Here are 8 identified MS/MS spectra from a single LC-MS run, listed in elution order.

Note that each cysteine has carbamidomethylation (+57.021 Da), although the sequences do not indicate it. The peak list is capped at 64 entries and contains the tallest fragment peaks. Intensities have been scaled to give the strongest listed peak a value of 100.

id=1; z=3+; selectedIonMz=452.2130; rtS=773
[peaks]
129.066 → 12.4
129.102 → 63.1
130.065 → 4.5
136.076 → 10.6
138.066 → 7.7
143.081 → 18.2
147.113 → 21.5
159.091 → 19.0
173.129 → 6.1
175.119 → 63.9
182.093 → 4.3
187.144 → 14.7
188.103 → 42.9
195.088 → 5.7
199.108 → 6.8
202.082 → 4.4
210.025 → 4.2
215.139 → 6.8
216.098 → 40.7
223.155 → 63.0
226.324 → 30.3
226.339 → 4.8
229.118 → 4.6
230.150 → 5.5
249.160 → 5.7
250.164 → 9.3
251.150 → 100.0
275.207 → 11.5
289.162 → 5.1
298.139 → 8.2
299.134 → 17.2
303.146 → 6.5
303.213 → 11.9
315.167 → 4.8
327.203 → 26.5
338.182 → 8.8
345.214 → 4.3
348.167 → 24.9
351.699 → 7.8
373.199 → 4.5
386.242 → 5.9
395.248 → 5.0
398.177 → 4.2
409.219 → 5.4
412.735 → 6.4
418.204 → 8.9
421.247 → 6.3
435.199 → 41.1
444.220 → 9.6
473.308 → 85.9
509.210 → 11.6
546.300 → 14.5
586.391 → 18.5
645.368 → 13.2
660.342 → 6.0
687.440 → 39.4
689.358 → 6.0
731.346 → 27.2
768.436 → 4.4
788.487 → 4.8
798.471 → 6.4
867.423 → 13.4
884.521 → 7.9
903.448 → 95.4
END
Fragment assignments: y1 175.12 | y2 289.16 | y3 418.20 | y4 546.30 | y5 660.34 | b2 195.09 | b5 509.21 | Imm-W 159.09
Best match: HGEGQWNKENR (prob. 90%)
Mass error: -0.2 ppm | Cleavages seen: 7 of 10 | From protein: Phosphoglycerate mutase (Bpgm, Q7TP58) | Precursor neutral mass: 1353.617 Da

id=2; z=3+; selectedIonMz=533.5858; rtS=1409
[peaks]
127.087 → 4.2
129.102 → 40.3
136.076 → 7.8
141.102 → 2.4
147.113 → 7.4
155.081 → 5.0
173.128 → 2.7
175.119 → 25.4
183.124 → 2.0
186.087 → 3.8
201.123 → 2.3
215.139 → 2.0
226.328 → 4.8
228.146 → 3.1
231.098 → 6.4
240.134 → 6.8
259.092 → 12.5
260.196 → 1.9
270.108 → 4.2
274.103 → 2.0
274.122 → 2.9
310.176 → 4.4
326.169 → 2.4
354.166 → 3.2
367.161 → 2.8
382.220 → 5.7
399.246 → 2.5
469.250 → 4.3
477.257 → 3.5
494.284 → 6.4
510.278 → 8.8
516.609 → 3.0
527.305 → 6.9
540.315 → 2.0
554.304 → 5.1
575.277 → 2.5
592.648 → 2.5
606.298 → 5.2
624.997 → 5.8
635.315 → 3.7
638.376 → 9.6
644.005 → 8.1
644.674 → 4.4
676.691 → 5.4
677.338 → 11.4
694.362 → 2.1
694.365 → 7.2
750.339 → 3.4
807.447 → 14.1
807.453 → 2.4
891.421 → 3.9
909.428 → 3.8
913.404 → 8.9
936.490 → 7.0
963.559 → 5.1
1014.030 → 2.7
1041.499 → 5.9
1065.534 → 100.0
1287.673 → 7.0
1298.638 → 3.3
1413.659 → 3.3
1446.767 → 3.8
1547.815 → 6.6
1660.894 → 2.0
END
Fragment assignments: y1 147.11 | y2 310.18 | y5 635.32 | y6 750.34 | y7 913.40 | y8 1041.50 | y11 1298.64 | y12 1413.66 | b2 186.09 | y1-H2O 129.10 | y6-NH3 2+ 367.16 | Imm-Y 136.08
Best match: NADGTVKYDSTHYK (prob. 90%)
Mass error: -1.0 ppm | Cleavages seen: 8 of 13 | From protein: Aldo-keto reductase family 1 member A1 (Akr1a1, P51635) | Precursor neutral mass: 1597.736 Da
Another precursor seems to contribute: EEIAEYRR (2+, m/z 533.27): y1 175.12 | b2 259.09 | y3 494.28 | y5 694.36 | y6 807.45 | b7 891.42 | y7 936.49

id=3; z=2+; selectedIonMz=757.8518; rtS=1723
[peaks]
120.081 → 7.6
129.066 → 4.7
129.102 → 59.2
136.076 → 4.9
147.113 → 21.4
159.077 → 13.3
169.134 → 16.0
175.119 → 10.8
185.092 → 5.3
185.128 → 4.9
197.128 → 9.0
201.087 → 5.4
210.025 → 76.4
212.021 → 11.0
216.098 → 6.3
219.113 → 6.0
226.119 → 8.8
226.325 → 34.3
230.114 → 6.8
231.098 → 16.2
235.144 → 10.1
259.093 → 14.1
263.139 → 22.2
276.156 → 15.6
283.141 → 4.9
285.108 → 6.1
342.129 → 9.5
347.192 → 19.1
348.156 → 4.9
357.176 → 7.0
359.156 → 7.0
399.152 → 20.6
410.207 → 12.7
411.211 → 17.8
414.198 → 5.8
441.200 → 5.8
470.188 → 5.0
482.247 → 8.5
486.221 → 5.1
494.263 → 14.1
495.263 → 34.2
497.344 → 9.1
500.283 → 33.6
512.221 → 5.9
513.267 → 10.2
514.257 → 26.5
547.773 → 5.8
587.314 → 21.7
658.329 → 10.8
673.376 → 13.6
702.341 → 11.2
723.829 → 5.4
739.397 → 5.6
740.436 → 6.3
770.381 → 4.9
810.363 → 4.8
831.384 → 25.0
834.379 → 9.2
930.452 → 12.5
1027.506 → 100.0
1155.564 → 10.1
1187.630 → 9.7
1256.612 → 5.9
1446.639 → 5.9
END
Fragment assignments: y1 147.11 | y5 500.28 | y6 587.31 | y7 702.34 | y8 831.38 | y9 930.45 | y10 1027.51 | y10 2+ 514.26 | y12 1155.56 | y13 1256.61 | b2 259.09 | y1-H2O 129.10 | b3-H2O 342.13 | b4-H2O 399.15 | b5-H2O 470.19 | a2 231.10 | internal GAP 226.12 | internal TGA 230.11 | internal PGQ 283.14 | internal ETGA 359.16 | internal PVED 441.20
Best match: EETGAPVEDSPGQAK (prob. 99%)
Mass error: -0.4 ppm | Cleavages seen: 9 of 14 | From protein: Secretogranin-1 (Chgb, O35314) | Precursor neutral mass: 1513.689 Da

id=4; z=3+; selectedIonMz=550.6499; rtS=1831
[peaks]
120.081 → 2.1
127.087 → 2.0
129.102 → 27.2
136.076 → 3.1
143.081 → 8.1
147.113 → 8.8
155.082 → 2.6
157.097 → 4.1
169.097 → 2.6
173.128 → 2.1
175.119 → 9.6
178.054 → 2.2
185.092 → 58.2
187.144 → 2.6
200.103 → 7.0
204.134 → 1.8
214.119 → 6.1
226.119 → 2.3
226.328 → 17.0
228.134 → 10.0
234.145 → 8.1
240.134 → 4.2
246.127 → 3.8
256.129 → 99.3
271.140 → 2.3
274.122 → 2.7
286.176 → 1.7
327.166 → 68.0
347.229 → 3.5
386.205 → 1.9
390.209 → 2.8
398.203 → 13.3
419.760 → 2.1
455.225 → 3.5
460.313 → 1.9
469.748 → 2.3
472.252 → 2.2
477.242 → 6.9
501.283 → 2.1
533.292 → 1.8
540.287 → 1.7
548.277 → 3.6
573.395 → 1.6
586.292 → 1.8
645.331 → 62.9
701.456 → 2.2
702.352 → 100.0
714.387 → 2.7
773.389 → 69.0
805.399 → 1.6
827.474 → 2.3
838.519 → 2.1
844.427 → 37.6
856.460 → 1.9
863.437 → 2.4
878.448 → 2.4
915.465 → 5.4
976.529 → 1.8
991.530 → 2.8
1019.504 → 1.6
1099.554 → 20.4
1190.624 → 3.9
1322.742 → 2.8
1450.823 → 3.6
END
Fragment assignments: y1 147.11 | y2 234.15 | y3 347.23 | y4 460.31 | y5 573.40 | y6 701.46 | y7 838.52 | y7 2+ 419.76 | y11 1322.74 | y12 1450.82 | b2 200.10 | b10 1190.62 | y1-H2O 129.10 | b7-NH3 2+ 398.20
Best match: AQKLNEQHQLILSK (prob. 90%)
Mass error: +1.1 ppm | Cleavages seen: 9 of 13 | From protein: Small ArfGAP 1 (Smap1, A0ABK0L9X6) | Precursor neutral mass: 1648.928 Da
Another precursor seems to contribute: CLIKNPAER (2+, m/z 550.80): y1 175.12 | b2 274.12 | y4 472.25 | y5 586.29 | y6 714.39 | y7 827.47

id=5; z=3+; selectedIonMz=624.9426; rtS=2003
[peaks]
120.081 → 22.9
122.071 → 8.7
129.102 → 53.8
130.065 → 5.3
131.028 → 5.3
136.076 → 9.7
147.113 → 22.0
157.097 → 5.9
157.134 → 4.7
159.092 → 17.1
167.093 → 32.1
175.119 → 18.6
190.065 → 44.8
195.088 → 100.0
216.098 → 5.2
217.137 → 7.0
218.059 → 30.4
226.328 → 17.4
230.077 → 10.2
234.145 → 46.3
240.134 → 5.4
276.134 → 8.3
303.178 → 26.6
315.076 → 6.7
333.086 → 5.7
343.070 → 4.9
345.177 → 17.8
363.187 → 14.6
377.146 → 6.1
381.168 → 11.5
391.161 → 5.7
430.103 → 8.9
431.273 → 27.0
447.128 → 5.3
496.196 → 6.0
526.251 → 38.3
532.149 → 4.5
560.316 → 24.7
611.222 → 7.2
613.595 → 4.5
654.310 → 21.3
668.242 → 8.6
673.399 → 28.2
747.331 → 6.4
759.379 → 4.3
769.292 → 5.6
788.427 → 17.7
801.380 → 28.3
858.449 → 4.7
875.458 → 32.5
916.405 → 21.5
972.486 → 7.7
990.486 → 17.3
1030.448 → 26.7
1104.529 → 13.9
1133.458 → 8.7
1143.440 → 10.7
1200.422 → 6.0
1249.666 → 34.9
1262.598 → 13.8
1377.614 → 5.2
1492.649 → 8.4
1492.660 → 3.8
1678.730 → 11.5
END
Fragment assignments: y1 175.12 | y3 303.18 | y4 431.27 | y5 560.32 | y6 673.40 | y7 788.43 | y8 875.46 | y9 990.49 | y10 1104.53 | y12 1262.60 | y13 1377.61 | y14 1492.65 | y15 1678.73 | b2 195.09 | b3 381.17 | b4 496.20 | b5 611.22 | b6 668.24 | b7 769.29 | b11 1200.42 | a2 167.09 | internal TN 216.10 | internal ND 230.08 | Imm-W 159.09
Best match: GHWDDGTNDSDLEKGAR (prob. 99%)
Mass error: +1.4 ppm | Cleavages seen: 14 of 16 | Precursor neutral mass: 1871.806 Da

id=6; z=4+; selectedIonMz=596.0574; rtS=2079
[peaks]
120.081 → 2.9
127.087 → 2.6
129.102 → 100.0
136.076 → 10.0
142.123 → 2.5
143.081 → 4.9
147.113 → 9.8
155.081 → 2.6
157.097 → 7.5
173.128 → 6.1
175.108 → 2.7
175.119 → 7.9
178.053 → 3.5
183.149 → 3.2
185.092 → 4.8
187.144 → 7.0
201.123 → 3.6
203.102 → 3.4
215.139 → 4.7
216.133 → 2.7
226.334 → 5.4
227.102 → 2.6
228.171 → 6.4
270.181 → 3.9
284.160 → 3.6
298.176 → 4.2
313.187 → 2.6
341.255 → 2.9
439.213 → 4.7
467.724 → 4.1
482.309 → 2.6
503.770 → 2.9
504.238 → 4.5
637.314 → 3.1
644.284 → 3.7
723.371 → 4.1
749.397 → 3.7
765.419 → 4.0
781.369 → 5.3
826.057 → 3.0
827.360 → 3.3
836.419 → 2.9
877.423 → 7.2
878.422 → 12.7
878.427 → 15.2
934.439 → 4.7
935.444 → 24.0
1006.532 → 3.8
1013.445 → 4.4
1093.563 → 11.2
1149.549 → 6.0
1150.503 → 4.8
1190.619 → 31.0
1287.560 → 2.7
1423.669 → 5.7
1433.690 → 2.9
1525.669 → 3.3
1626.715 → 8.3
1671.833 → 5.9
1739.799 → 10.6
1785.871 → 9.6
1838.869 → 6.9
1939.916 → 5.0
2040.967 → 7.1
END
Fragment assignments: y1 147.11 | y5 504.24 | y8 827.36 | y9 1013.45 | y10 1150.50 | y11 1287.56 | y11 2+ 644.28 | y13 1525.67 | y14 1626.72 | y15 1739.80 | y16 1838.87 | y17 1939.92 | y18 2040.97 | b2 228.17 | b3 341.26 | y1-H2O 129.10
Best match: VKLTTVLTTHHHWDHAGGNEK (prob. 99%)
Mass error: -1.3 ppm | Cleavages seen: 13 of 20 | From protein: Hydroxyacylglutathione hydrolase, mitochondrial (Hagh, O35952) | Precursor neutral mass: 2380.200 Da

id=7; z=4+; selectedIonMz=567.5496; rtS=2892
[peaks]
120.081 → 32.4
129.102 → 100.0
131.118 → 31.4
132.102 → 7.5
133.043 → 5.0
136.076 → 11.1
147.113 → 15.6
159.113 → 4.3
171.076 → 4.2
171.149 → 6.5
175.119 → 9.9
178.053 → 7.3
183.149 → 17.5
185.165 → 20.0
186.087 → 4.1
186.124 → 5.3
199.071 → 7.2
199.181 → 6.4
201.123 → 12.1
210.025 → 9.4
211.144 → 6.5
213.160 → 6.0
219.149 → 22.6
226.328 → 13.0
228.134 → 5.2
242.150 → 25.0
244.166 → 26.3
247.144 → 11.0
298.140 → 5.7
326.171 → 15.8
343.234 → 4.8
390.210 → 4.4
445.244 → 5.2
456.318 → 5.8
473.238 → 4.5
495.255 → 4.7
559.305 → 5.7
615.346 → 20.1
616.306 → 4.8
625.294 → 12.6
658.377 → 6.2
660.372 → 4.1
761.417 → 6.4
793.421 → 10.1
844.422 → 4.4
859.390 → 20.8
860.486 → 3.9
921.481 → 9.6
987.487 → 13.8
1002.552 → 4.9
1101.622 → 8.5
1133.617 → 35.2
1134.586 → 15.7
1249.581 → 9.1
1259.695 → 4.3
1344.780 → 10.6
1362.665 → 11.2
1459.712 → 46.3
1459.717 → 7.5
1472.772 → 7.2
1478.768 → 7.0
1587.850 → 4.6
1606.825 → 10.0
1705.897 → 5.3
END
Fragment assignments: y1 147.11 | y6 615.35 | y13 1478.77 | y14 1606.83 | y15 1705.90 | y1-H2O 129.10 | y8-NH3 2+ 445.24 | b2-H2O 199.07 | b3-H2O 298.14 | b9-H2O 987.49 | Imm-F 120.08 | Imm-Y 136.08
Best match: ESVVFVQTDKPMYKPGQSVK (prob. 90%)
Mass error: +1.1 ppm | Cleavages seen: 5 of 19 | Precursor neutral mass: 2266.169 Da
Another precursor seems to contribute: LQPLDFKENPEQSR (3+, m/z 567.63): y1 175.12 | b2 242.15 | y3 390.21 | y5 616.31 | y7 859.39 | y10 1249.58 | y11 1362.67 | y12 1459.72

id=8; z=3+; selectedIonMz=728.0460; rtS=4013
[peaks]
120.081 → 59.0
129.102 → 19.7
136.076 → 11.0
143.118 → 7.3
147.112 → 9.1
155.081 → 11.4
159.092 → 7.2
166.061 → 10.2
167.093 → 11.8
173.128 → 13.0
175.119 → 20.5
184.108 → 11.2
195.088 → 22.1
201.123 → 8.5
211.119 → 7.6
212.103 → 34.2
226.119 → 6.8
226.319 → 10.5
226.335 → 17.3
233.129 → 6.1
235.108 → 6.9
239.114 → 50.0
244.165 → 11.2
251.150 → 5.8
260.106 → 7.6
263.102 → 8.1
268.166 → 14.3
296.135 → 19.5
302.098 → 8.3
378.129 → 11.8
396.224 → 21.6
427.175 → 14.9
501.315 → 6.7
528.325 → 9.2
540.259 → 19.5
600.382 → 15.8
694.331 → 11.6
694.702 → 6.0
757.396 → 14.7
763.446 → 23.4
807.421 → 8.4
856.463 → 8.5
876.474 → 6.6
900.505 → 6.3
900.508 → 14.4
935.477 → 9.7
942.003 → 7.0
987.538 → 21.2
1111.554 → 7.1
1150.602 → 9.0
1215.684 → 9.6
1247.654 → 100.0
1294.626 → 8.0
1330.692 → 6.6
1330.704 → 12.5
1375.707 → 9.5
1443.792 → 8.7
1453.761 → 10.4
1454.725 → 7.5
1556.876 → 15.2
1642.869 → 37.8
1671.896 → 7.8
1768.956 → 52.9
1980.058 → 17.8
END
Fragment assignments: y1 175.12 | y4 501.32 | y5 600.38 | y6 763.45 | y7 900.51 | y8 987.54 | y9 1150.60 | y10 1247.65 | y11 1375.71 | y14 1642.87 | b2 239.11 | b3 296.14 | b4 427.18 | b5 540.26 | b7 694.33 | b8 807.42 | b9 935.48 | a2 211.12 | internal PG 155.08 | internal HG-CO 167.09 | internal HG 195.09 | internal QP 226.12 | internal LPG 268.17 | internal PGLQ 396.22 | Imm-Y 136.08
Best match: THGMLPGLQPYSHYVLNVR (prob. 99%)
Mass error: +0.4 ppm | Cleavages seen: 14 of 18 | Precursor neutral mass: 2181.116 Da

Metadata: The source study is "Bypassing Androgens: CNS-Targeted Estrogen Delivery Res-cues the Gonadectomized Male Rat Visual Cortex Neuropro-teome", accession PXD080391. Origin (species): Rattus norvegicus. Recorded for this sample: strain: Brown Norway; material: visual cortex. Digestion enzyme: trypsin. Data were collected on Orbitrap Exploris 480.